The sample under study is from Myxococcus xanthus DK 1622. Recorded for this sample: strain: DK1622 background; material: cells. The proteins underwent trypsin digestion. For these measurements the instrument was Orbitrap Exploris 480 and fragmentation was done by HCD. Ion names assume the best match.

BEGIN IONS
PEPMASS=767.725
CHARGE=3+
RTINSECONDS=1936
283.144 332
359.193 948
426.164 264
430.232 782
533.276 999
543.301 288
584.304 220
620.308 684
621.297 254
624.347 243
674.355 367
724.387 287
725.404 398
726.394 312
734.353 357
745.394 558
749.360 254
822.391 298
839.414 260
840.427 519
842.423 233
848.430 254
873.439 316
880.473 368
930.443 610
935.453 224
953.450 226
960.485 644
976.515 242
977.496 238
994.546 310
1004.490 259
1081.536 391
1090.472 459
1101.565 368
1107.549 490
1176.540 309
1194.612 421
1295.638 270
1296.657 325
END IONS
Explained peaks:
* 359.19 = y(3)
* 430.23 = y(4)
* 674.36 = y(6)
* 745.39 = y(7)
* 873.44 = y(8)
* 960.49 = y(9)
* 1107.55 = y(10)
* 426.16 = b(3)
* 1081.54 = b(10)
* 1194.61 = b(11)
* 283.14 = a(2)
Candidates: {"YFDIKGQATGLFSQAMIAPDK": 0.90}
Mods: none; Calculated mass: 2300.1511 Da; Matched intensity: 35%; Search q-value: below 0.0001; Source protein: 4-hydroxyphenylpyruvate dioxygenase (hppD, Q1D8M0); Residues: 191-211; Order not fixed by the main ion series: Y1-D3, I4-G10, M16-I17, P19-K21